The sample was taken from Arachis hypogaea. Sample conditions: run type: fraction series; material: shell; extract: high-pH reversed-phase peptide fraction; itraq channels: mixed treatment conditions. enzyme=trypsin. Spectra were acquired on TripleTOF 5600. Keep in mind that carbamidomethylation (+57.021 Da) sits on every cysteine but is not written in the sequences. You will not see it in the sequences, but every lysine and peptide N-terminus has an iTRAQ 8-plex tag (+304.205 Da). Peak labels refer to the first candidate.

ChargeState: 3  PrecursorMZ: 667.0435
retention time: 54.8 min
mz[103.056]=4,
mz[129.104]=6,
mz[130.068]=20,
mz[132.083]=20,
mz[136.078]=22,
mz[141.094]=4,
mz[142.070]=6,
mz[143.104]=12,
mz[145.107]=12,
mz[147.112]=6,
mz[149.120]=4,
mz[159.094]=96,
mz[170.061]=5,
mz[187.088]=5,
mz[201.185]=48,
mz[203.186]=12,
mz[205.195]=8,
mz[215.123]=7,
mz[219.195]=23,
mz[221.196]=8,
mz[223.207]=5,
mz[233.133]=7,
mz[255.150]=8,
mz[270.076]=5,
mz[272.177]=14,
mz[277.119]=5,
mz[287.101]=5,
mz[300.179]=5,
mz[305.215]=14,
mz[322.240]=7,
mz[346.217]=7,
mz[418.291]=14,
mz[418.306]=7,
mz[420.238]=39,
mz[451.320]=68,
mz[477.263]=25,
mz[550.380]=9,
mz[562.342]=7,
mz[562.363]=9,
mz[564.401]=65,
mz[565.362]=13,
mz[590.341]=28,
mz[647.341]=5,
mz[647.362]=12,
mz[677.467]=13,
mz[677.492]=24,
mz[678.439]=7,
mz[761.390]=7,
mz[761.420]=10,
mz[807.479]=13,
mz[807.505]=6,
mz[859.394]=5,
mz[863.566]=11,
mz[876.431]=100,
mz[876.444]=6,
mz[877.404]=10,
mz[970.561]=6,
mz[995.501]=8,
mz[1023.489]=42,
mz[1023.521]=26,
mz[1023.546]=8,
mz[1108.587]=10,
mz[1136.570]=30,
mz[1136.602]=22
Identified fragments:
451.320	y1
564.401	y2
677.492	y3
863.566	y4
562.363	y6(2+)
420.238	b1
477.263	b2
590.341	b3
647.362	b4
761.420	b5
876.431	b6
1023.489	b7
1136.602	b8
859.394	b6-NH3
562.342	a3
1108.587	a8
287.101	GND internal
159.094	imm(W)
305.215	whole tag
Peptide call: DGLGNDFLWLLK, 99%
Formula: C80[13C]14H147N21[15N]2O24; Precursor error: -15.6 ppm; Matched intensity: 55%; Bonds covered: 11 of 11; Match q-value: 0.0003; Neutral mass: 1998.109 Da